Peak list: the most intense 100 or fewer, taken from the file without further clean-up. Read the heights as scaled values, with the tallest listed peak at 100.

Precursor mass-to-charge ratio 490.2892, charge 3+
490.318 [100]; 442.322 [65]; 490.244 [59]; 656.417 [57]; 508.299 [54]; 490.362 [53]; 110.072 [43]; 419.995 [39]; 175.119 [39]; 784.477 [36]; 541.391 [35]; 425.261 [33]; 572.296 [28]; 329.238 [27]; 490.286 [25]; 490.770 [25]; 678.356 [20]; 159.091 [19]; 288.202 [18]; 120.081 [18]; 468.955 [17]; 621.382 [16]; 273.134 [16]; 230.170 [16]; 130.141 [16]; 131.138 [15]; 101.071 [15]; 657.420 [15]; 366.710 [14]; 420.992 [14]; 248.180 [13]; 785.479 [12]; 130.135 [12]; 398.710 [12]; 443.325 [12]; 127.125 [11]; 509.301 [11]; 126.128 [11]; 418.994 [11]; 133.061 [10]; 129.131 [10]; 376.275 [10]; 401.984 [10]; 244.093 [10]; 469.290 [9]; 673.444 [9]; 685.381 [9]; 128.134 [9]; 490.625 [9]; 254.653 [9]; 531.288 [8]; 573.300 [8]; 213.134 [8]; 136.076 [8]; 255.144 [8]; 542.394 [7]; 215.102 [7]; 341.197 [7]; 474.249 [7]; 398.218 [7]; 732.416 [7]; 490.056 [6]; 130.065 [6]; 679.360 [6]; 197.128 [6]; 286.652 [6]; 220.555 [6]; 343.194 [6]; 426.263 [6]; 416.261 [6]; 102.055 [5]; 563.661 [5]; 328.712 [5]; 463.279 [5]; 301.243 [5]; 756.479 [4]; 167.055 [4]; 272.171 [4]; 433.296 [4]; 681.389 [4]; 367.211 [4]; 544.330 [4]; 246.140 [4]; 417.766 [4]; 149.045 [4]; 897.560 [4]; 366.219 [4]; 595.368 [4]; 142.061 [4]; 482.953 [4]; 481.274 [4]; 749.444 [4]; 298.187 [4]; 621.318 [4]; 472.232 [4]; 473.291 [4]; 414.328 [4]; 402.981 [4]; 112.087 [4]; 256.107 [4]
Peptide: [TMT6plex]-VIVDQIM[Oxidation]HLR, near certain, 99%
Modifications: a TMT 6/10/11-plex tag on the N-terminus and oxidation on M7
Chemical formula: C62[13C]4H114N17[15N]O17S
Calculated mass: 1467.8435 Da
Error: +1.6 ppm
Explained intensity: 55%
Bond coverage: 9 of 9
Observed mass: 1467.846 Da
Order not fixed by the main ion series: none
Assigned peaks: b2 at 442.322 | b4 at 656.417 | y4-CH4SO at 508.299 | imm H at 110.072 | y1 at 175.119 | b5 at 784.477 | b3 at 541.391 | y3 at 425.261 | y4 at 572.296 | b1 at 329.238 | parent^3+ at 490.286 | y2 at 288.202 | parent-CH4SO^3+ at 468.955 | y5-CH4SO at 621.382 | intact tag at 230.170 | reporter at 130.141 | reporter at 131.138 | imm Q at 101.071 | b4 M+1 at 657.420 | b5 M+1 at 785.479 | reporter at 130.135 | y6-NH3^2+ at 398.710 | b2 M+1 at 443.325 | reporter at 127.125 | y4-CH4SO M+1 at 509.301 | reporter at 126.128 | reporter at 129.131 | DQ internal at 244.093 | parent-CH4SO^3+ M+1 at 469.290 | y5 at 685.381 | reporter at 128.134 | y4-CH4SO^2+ at 254.653 | y4 M+1 at 573.300 | y3^2+ at 213.134 | b3 M+1 at 542.394 | VD internal at 215.102 | y4^2+ at 286.652 | y5^2+ at 343.194 | y3 M+1 at 426.263 | a1 at 301.243 | a5 at 756.479 | b6 at 897.560 | y6-CH4SO at 749.444 | a2 at 414.328 | imm R-NH3 at 112.087

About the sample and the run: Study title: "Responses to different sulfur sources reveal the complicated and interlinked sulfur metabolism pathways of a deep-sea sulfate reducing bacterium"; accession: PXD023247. The biological material was derived from Oceanidesulfovibrio marinus. Sample details: run type: fraction series; strain: CS1; material: cells. Enzymatic digestion was performed using trypsin. Setup: Q Exactive Plus, HCD.